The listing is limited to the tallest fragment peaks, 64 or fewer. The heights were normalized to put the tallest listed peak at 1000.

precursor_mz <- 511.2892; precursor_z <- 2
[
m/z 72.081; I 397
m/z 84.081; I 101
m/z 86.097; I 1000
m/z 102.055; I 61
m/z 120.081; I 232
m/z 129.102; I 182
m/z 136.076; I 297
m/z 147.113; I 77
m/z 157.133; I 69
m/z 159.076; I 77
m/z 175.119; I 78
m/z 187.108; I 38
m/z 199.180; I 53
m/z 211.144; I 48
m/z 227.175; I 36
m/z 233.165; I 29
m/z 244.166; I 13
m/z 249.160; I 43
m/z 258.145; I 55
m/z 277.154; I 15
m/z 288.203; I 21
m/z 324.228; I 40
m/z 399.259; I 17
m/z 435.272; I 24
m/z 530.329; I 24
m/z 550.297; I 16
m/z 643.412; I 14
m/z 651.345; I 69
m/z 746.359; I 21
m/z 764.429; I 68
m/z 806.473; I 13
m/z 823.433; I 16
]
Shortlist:
1. KELTDFLR (confident, 99%)
PTMs: none
Molecular formula: C46H76N12O14
Precursor error: +3.4 ppm
Cleavages seen: 6 of 7
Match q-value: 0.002
Ions assigned:
[
m/z 72.081; I 397; label ?
m/z 84.081; I 101; label Imm-K-NH3
m/z 86.097; I 1000; label Imm-L/I
m/z 102.055; I 61; label Imm-E
m/z 120.081; I 232; label Imm-F
m/z 129.102; I 182; label ?
m/z 136.076; I 297; label ?
m/z 147.113; I 77; label ?
m/z 157.133; I 69; label ?
m/z 159.076; I 77; label ?
m/z 175.119; I 78; label y(1)
m/z 187.108; I 38; label ?
m/z 199.180; I 53; label ?
m/z 211.144; I 48; label ?
m/z 227.175; I 36; label ?
m/z 233.165; I 29; label ?
m/z 244.166; I 13; label ?
m/z 249.160; I 43; label ?
m/z 258.145; I 55; label b(2)
m/z 277.154; I 15; label ?
m/z 288.203; I 21; label y(2)
m/z 324.228; I 40; label ?
m/z 399.259; I 17; label ?
m/z 435.272; I 24; label y(3)
m/z 530.329; I 24; label ?
m/z 550.297; I 16; label y(4)
m/z 643.412; I 14; label ?
m/z 651.345; I 69; label y(5)
m/z 746.359; I 21; label ?
m/z 764.429; I 68; label y(6)
m/z 806.473; I 13; label ?
m/z 823.433; I 16; label ?
]

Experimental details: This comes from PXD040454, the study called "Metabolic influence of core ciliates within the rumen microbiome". Organism of origin: Capra hircus. Experimental condition: material: rumen fluid. Digestion protease: trypsin. These spectra were measured on Q Exactive HF.